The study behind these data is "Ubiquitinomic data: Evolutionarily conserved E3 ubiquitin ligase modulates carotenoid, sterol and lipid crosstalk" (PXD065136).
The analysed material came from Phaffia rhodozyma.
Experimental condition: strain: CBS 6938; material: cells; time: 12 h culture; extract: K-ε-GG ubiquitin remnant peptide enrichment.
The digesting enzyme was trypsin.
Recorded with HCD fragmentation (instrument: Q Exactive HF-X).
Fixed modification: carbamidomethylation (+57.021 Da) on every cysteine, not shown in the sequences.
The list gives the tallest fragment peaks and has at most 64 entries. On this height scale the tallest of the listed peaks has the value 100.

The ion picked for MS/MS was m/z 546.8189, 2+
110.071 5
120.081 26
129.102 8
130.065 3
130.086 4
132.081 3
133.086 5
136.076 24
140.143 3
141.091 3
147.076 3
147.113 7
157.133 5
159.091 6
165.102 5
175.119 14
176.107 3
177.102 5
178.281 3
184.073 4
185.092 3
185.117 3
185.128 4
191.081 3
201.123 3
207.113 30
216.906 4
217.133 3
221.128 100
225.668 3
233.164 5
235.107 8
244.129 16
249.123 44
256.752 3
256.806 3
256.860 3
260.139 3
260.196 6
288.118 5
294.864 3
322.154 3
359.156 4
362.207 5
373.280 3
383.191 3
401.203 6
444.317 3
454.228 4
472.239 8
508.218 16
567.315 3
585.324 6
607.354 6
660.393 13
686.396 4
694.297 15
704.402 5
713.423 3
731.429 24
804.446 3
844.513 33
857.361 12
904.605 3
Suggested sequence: TFLASEALIK [99%]
Mods: none | Chemical formula: C51H85N11O15 | Theoretical neutral mass: 1091.6227 Da | Explained intensity: 53% | Bonds covered: 7 of 9 | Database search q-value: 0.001 | Protein's organism: Phaffia rhodozyma
Matched peaks: a2 (221.128) | b2 (249.123) | y8 (844.513) | imm(F) (120.081) | y7 (731.429) | y6 (660.393) | y1-H2O (129.102) | y1 (147.113) | y2 (260.196) | LASE internal (401.203) | b3 (362.207) | ASE internal (288.118) | LA-CO internal (157.133) | LA internal (185.128) | y1-NH3 (130.086) | ASEA internal (359.156) | y4 (444.317) | y7-H2O (713.423) | y3 (373.280)